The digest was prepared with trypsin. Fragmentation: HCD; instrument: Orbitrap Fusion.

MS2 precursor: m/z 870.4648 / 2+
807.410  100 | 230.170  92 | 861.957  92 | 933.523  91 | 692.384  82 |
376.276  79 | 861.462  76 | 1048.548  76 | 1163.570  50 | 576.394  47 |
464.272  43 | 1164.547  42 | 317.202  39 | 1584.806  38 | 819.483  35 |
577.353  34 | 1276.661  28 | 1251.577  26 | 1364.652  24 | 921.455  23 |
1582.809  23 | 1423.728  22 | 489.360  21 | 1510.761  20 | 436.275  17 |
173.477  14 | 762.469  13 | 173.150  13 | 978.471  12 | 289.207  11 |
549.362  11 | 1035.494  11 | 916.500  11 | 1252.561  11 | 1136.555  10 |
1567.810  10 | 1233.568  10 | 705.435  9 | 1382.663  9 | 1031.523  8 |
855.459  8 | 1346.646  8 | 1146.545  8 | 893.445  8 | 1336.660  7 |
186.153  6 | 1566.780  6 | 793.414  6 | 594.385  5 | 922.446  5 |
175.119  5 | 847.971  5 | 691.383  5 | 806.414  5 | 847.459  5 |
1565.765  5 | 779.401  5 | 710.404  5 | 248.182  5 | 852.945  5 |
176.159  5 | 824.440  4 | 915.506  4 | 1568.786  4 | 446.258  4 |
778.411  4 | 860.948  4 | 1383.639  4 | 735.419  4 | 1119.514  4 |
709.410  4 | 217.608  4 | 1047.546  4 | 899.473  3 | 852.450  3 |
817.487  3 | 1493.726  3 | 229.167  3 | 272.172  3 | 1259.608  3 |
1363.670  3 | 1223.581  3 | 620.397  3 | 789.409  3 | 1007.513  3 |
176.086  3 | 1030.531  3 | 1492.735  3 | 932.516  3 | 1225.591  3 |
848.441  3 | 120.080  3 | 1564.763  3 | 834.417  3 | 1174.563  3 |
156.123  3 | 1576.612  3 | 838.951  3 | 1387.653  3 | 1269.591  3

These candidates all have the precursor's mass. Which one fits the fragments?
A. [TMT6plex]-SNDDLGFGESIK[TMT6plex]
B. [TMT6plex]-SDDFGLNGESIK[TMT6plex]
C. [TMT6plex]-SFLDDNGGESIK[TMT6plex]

Answer: C ([TMT6plex]-SFLDDNGGESIK[TMT6plex]). Matched b and y ions: 12 for A, 12 for B and 21 for C.

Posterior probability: 99%
Peaks accounted for: immonium F = 120.080, tag ion = 230.170, a1 = 289.207, b1 = 317.202, y1 = 376.276, a2 = 436.275, b2-H2O = 446.258, b2 = 464.272, y2 = 489.360, a3 = 549.362, y3 = 576.394, b3 = 577.353, b4 = 692.384, y4 = 705.435, b5-H2O = 789.409, b5 = 807.410, y6 = 819.483, precursor-H2O++ = 861.462, precursor-NH3++ = 861.957, y7-H2O = 915.506, y7-NH3 = 916.500, b6 = 921.455, y7 = 933.523, b7 = 978.471, y8-H2O = 1030.531, y8-NH3 = 1031.523, b8 = 1035.494, y8 = 1048.548, y9 = 1163.570, b9 = 1164.547, a10 = 1223.581, b10-H2O = 1233.568, b10 = 1251.577, y10 = 1276.661, a11 = 1336.660, b11-H2O = 1346.646, b11 = 1364.652, y11 = 1423.728